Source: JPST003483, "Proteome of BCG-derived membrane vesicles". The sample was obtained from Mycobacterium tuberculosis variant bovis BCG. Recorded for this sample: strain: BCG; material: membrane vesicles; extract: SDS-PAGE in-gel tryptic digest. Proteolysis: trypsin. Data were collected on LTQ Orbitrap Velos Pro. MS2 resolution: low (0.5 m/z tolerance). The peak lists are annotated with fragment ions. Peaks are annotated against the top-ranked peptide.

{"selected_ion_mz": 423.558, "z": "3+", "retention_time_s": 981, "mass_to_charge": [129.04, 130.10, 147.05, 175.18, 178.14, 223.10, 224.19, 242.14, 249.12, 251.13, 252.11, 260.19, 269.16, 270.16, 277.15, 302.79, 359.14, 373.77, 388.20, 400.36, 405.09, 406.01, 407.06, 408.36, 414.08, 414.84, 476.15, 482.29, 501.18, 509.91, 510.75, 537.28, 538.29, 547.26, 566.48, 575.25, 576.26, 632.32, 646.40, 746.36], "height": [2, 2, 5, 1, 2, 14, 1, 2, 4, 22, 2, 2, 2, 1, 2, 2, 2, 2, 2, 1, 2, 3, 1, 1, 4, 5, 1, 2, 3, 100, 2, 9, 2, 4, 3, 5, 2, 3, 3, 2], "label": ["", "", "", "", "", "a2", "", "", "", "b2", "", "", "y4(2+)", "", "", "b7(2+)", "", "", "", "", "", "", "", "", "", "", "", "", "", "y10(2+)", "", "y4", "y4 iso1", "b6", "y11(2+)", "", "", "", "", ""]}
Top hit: HIPGAAGQPH[Carbamidomethyl]AR
P(correct): 70%